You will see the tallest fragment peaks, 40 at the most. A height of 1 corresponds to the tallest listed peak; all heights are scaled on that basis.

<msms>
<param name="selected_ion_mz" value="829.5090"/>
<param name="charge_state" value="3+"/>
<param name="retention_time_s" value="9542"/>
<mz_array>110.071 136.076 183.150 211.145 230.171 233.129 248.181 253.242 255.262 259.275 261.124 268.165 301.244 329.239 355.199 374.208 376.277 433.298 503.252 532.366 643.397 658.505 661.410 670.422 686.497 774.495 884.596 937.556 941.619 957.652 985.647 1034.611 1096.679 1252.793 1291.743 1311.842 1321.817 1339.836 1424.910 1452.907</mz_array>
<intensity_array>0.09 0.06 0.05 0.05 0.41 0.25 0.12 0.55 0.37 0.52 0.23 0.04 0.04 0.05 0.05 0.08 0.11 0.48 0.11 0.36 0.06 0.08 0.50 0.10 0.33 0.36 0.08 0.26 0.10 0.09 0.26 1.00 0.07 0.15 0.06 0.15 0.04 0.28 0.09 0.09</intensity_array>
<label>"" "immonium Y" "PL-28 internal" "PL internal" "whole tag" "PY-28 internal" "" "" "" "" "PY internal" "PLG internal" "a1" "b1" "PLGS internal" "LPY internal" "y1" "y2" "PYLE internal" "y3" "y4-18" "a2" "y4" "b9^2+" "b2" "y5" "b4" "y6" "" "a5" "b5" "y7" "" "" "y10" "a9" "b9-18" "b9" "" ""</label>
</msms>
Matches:
1) [TMT6plex]-VK[TMT6plex]PTTPLGSLPYLEVGK[TMT6plex] 0.99
Mods: a TMT 6/10/11-plex tag on the N-terminus, a TMT 6/10/11-plex tag on K2 and a TMT 6/10/11-plex tag on K17
Backbone bonds with an ion: 13 of 16
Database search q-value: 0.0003
From protein: Glutathione S-transferase sigma 2 (J7IEQ6)
Position in protein: 43-59
Organism: Mytilus galloprovincialis
Neutral mass: 2485.505 Da

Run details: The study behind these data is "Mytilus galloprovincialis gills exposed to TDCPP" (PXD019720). The sample under study is from Mytilus galloprovincialis. Recorded for this sample: run type: fraction series; material: gills; mixed conditions: control, solvent control (acetone) and TDCPP 10 µg/L at 7 and 28 days; extract: high pH reversed-phase peptide fraction; fraction: fraction 8. Digestion was done with trypsin. Analysis was carried out on LTQ Orbitrap Elite.